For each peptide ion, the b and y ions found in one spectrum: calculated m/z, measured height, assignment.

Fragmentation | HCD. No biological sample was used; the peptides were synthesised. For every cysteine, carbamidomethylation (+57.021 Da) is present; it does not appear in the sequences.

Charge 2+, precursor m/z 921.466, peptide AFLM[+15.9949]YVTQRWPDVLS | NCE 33
219.113,759 [b2]|219.134,110 [y2]|332.197,789 [b3]|
479.232,480 [b4]|530.282,250 [y5]|563.789,80 [b9++]|
642.296,190 [b5]|656.829,30 [b10++]|716.361,100 [y6]|
741.364,120 [b6]|762.869,30 [b12++]|842.412,30 [b7]|
872.462,330 [y7]|1000.521,240 [y8]|1101.569,999 [y9]|
1126.571,350 [b9]|1200.637,509 [y10]|1312.651,290 [b10]|
1363.700,659 [y11]|1510.736,90 [y12]|1524.730,80 [b12]|
1623.820,50 [y13]

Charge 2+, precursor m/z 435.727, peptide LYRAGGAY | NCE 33
182.081,999 [y1]|253.118,90 [y2]|277.155,30 [b2]|
433.256,120 [b3]|504.293,20 [b4]|561.314,60 [b5]|
594.299,360 [y6]|618.336,490 [b6]|689.373,549 [b7]|
757.363,420 [y7]

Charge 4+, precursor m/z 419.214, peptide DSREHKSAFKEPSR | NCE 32
175.119,200 [y1]|180.106,210 [y3++]|209.094,30 [b5+++]|
262.151,170 [y2]|308.674,20 [y5++]|313.138,40 [b5++]|
359.204,999 [y3]|377.186,190 [b6++]|382.208,30 [y6++]|
396.204,40 [b10+++]|420.702,50 [b7++]|439.218,150 [b11+++]|
456.220,100 [b8++]|461.243,60 [y8++]|488.246,160 [y4]|
525.291,30 [y9++]|529.754,170 [b9++]|593.802,80 [b10++]|
616.341,50 [y5]|625.269,170 [b5]|753.364,20 [b6]|
763.410,20 [y6]|911.433,20 [b8]|1058.501,20 [b9]

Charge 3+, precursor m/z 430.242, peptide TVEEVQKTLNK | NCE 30
147.113,440 [y1]|201.123,892 [b2]|261.156,511 [y2]|
330.166,83 [b3]|366.224,83 [y6++]|374.240,190 [y3]|
415.758,369 [y7++]|475.287,523 [y4]|480.280,238 [y8++]|
544.801,999 [y9++]|594.335,274 [y10++]|603.382,595 [y5]|
731.441,535 [y6]|830.509,511 [y7]|959.552,178 [y8]|
1088.595,36 [y9]

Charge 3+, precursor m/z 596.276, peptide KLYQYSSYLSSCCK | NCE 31
147.113,20 [y1]|242.186,10 [b2]|277.607,10 [y4++]|
307.143,150 [y2]|321.123,40 [y5++]|348.689,10 [b5++]|
377.665,40 [y6++]|392.205,20 [b6++]|405.250,20 [b3]|
467.174,150 [y3]|533.308,100 [b4]|554.206,290 [y4]|
641.238,999 [y5]|696.372,70 [b5]|754.322,340 [y6]|
783.404,50 [b6]|870.436,200 [b7]|917.386,60 [y7]|
1004.418,50 [y8]|1033.499,220 [b8]|1091.450,10 [y9]|
1146.583,20 [b9]

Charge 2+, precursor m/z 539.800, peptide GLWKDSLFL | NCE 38
132.102,999 [y1]|171.113,120 [b2]|279.170,639 [y2]|
357.192,130 [b3]|485.287,50 [b4]|600.314,260 [b5]|
687.346,360 [b6]|722.408,120 [y6]|800.430,350 [b7]|
908.488,60 [y7]|947.499,50 [b8]

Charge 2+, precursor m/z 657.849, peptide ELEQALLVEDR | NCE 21
175.119,50 [y1]|243.134,200 [b2]|290.146,140 [y2]|
372.177,130 [b3]|419.188,639 [y3]|472.264,90 [y8++]|
500.235,100 [b4]|518.257,819 [y4]|536.785,210 [y9++]|
571.272,230 [b5]|593.327,30 [y10++]|631.341,999 [y5]|
684.356,210 [b6]|744.425,679 [y6]|797.440,180 [b7]|
815.462,509 [y7]|896.509,100 [b8]|943.521,330 [y8]|
1025.551,30 [b9]|1072.563,260 [y9]

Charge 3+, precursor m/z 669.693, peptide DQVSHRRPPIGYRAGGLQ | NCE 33
147.076,999 [y1]|244.093,599 [b2]|260.160,67 [y2]|
284.130,67 [b5++]|343.161,67 [b3]|440.231,399 [b7++]|
564.812,200 [y11++]|642.862,133 [y12++]|821.426,200 [y8]|
1128.616,133 [y11]

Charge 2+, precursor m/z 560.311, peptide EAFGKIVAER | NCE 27
175.119,170 [y1]|201.087,270 [b2]|304.162,40 [y2]|
348.155,80 [b3]|358.227,80 [y6++]|375.199,220 [y3]|
386.737,170 [y7++]|405.177,60 [b4]|460.272,999 [y8++]|
474.267,529 [y4]|495.790,380 [y9++]|533.272,60 [b5]|
587.351,879 [y5]|646.356,130 [b6]|715.446,190 [y6]|
745.424,70 [b7]|772.468,719 [y7]|816.461,30 [b8]|
919.536,320 [y8]|945.504,50 [b9]|990.573,10 [y9]

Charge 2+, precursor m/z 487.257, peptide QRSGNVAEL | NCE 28
132.102,300 [y1]|261.145,130 [y2]|272.135,20 [b5++]|
285.167,30 [b2]|321.670,330 [b6++]|332.182,40 [y3]|
357.188,200 [b7++]|421.709,160 [b8++]|543.263,210 [b5]|
642.332,539 [b6]|713.369,999 [b7]|842.411,639 [b8]

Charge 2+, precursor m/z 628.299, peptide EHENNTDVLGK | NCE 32
147.113,200 [y1]|204.134,999 [y2]|267.109,759 [b2]|
317.218,509 [y3]|396.151,280 [b3]|416.287,270 [y4]|
420.660,20 [b7++]|510.194,50 [b4]|531.314,100 [y5]|
563.778,549 [y10++]|624.237,50 [b5]|632.361,130 [y6]|
725.285,20 [b6]|746.404,130 [y7]|840.312,310 [b7]|
860.447,370 [y8]|939.380,320 [b8]|989.490,739 [y9]|
1052.464,120 [b9]|1109.486,50 [b10]